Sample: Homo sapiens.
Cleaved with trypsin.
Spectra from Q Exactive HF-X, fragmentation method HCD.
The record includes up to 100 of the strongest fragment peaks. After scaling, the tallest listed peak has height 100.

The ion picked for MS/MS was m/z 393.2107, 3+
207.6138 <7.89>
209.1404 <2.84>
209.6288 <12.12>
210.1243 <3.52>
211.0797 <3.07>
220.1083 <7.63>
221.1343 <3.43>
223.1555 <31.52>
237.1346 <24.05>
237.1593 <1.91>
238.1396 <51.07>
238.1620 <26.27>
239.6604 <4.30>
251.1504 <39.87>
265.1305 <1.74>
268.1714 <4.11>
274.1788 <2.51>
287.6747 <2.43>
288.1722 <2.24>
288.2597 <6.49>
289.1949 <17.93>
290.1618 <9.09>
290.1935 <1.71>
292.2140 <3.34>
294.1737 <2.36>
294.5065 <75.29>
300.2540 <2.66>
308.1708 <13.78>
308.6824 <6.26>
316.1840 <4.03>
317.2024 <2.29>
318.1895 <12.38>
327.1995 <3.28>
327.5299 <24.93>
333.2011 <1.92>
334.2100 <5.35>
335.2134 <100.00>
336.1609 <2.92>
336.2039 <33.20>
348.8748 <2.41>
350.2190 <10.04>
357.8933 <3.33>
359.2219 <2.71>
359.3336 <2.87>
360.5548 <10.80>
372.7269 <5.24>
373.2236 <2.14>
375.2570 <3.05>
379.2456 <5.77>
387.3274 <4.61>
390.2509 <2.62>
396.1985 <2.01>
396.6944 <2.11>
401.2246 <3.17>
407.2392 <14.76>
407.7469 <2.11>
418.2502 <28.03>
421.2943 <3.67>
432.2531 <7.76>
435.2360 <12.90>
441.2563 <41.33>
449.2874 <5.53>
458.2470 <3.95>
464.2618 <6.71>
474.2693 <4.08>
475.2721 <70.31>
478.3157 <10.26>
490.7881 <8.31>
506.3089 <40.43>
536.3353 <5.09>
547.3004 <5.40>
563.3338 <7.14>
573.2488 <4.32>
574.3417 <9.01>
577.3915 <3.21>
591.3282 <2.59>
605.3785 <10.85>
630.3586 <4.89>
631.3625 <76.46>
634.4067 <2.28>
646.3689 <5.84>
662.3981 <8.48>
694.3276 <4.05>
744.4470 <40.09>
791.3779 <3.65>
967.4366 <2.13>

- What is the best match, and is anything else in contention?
  #1 VVHLGVGT(ph)PGR(+6) - 99%

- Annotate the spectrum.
  internal VH-CO 209.1404
y4-H3PO4++ 209.6288
y2-NH3 221.1343
internal HL-CO 223.1555
internal VH 237.1346
y5-H3PO4++ 238.1396
y2 238.1620
internal HL 251.1504
y6-H3PO4++ 287.6747
internal HLG 308.1708
y7-H3PO4++ 316.1840
y3-H2O 317.2024
b3-H2O 318.1895
y3 335.2134
b3 336.2039
internal VHL 350.2190
precursor-H3PO4+++ 360.5548
y8-H3PO4++ 372.7269
b8-H3PO4++ 373.2236
internal VHLG 407.2392
y4-H3PO4 418.2502
a4 421.2943
y9-H3PO4++ 441.2563
b4 449.2874
y5-H3PO4 475.2721
a5 478.3157
y10-H3PO4++ 490.7881
b5 506.3089
y5 573.2488
y6-H3PO4 574.3417
b6 605.3785
y7-H3PO4 631.3625
a7 634.4067
b7 662.3981
y8-H3PO4 744.4470

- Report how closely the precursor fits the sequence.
  Compared with the calculated m/z (393.2110), the error amounts to -0.8 ppm.

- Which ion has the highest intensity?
  The ion observed at m/z 335.2134 is y3. It represents the last 3 residues (PGR), charge 1+.

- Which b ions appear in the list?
  b3, b4, b5, b6 and b7.

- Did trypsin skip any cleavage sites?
  None present.